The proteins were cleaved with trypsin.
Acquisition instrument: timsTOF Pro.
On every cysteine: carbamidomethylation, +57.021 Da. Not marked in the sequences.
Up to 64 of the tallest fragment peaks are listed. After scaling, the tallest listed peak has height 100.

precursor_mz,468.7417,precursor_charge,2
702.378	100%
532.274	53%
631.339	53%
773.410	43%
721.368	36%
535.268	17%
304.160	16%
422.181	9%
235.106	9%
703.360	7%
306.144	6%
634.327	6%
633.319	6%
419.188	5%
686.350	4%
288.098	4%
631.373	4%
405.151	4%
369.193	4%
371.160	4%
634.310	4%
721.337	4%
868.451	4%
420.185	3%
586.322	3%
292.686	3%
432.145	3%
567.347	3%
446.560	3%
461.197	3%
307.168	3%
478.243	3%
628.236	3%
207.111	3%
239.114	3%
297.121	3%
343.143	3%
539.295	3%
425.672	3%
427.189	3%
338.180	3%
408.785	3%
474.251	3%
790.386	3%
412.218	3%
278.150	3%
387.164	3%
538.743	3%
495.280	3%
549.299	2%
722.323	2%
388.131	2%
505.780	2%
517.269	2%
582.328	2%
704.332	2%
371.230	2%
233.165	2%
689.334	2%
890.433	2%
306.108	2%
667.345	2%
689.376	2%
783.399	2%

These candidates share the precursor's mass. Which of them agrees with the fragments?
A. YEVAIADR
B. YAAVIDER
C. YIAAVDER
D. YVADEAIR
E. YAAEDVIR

Answer: B (YAAVIDER).

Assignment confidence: secure
Annotation: 702.378 (y6), 532.274 (y4), 631.339 (y5), 773.410 (y7), 304.160 (y2), 235.106 (b2), 306.144 (b3), 633.319 (b6), 419.188 (y3), 307.168 (y5-H2O^2+), 207.111 (a2), 278.150 (a3)